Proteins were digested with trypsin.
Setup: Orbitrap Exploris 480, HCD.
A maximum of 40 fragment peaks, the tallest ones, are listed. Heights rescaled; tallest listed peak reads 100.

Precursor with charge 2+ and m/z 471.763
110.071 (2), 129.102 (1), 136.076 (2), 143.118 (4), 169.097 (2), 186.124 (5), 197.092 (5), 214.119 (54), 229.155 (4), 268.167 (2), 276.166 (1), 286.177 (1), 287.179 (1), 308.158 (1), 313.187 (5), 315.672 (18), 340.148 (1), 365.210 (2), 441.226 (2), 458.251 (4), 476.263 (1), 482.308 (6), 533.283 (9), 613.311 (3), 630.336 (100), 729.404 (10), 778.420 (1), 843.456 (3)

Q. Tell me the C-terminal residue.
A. Glycine, symbol G.

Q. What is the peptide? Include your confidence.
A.
1. VNVPGFRPG (99%)

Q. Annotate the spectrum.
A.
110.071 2 ?
129.102 1 ?
136.076 2 ?
143.118 4 ?
169.097 2 ?
186.124 5 a2+
197.092 5 b2-NH3+
214.119 54 b2+
229.155 4 ?
268.167 2 ?
276.166 1 ?
286.177 1 ?
287.179 1 ?
308.158 1 ?
313.187 5 b3+
315.672 18 y6++
340.148 1 ?
365.210 2 y7++
441.226 2 ?
458.251 4 y4-H2O+
476.263 1 y4+
482.308 6 ?
533.283 9 y5+
613.311 3 y6-NH3+
630.336 100 y6+
729.404 10 y7+
778.420 1 ?
843.456 3 y8+